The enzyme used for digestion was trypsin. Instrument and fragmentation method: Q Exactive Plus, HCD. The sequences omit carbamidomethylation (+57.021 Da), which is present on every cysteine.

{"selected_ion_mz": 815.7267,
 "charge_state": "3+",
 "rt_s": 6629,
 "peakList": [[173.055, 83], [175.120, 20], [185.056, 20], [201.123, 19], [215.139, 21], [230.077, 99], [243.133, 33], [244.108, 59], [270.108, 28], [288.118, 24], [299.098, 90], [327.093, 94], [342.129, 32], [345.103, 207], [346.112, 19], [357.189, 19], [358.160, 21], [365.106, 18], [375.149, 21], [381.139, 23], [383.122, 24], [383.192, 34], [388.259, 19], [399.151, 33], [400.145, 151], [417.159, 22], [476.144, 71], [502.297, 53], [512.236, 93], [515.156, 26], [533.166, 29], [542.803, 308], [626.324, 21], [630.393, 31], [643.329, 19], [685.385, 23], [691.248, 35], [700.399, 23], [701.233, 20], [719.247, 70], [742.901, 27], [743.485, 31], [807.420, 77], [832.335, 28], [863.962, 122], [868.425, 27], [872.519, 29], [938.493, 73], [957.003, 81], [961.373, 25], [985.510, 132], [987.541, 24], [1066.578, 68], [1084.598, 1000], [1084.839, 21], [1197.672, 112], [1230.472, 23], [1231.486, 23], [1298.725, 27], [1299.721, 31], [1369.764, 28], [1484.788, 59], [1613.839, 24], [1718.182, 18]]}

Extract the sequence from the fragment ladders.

The uncharged mass of the precursor at m/z 815.7267 (3+) is 2444.158 Da.

y-ion series, C-terminus onward, starting at 19.018 (water plus a proton):
y(n) 388.259: +369.241 = an open gap
y(n) 502.297: +114.038 = N
y(n) 630.393: +128.096 = K
y(n) 743.485: +113.092 = L/I
y(n) 872.519: +129.034 = E
y(n) 987.541: +115.022 = D
y(n) 1084.598: +97.057 = P
y(n) 1197.672: +113.074 = L/I
y(n) 1298.725: +101.053 = T
y(n) 1369.764: +71.039 = A
y(n) 1484.788: +115.024 = D
y(n) 1613.839: +129.051 = E
From the last y ion to the whole peptide (MH+): 831.33 = an open gap

The b series is read from the N-terminus and starts from a proton (1.007):
b2 173.055: +172.048 = a gap that may be D + G (this step gives no order)
b3 230.077: +57.022 = G
b4 345.103: +115.026 = D
b5 476.144: +131.041 = M
b6 533.166: +57.022 = G
b7 719.247: +186.081 = W
b8 832.335: +113.088 = L/I
b9 961.373: +129.038 = E

The steps fix [gap 172.048]GDMGWLEDATLPDELKN[gap 369.241], where a mass stands for residues that they leave open. Leu and Ile weigh the same, so both are written L.

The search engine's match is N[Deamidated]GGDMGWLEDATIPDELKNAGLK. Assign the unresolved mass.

- N[Deamidated]G: calculated 172.048, observed 172.048
- AGLK: calculated 369.238, observed 369.241
Its calculated mass is 2444.153 Da, and the precursor gives 2444.158.

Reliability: secure
Fragment assignments:
| m/z | ion |
|---|---|
| 173.055 | b2 |
| 215.139 | internal TI |
| 230.077 | b3 |
| 243.133 | internal LE |
| 244.108 | internal GW |
| 270.108 | internal DAT-H2O |
| 288.118 | internal DAT |
| 327.093 | b4-H2O |
| 342.129 | internal PDE |
| 345.103 | b4 |
| 357.189 | internal GWL |
| 358.160 | internal LED |
| 375.149 | internal MGW |
| 388.259 | y4 |
| 417.159 | internal EDAT |
| 476.144 | b5 |
| 502.297 | y5 |
| 515.156 | b6-H2O |
| 533.166 | b6 |
| 542.803 | y10^2 |
| 630.393 | y6 |
| 685.385 | y13^2 |
| 691.248 | a7 |
| 701.233 | b7-H2O |
| 719.247 | b7 |
| 742.901 | y14^2 |
| 743.485 | y7 |
| 807.420 | y15^2 |
| 832.335 | b8 |
| 863.962 | y16^2 |
| 872.519 | y8 |
| 957.003 | y17^2 |
| 961.373 | b9 |
| 985.510 | y18^2 |
| 987.541 | y9 |
| 1066.578 | y10-H2O |
| 1084.598 | y10 |
| 1197.672 | y11 |
| 1230.472 | b12-H2O |
| 1231.486 | b12-H2O isotope |
| 1298.725 | y12 |
| 1299.721 | y12 isotope |
| 1369.764 | y13 |
| 1484.788 | y14 |
| 1613.839 | y15 |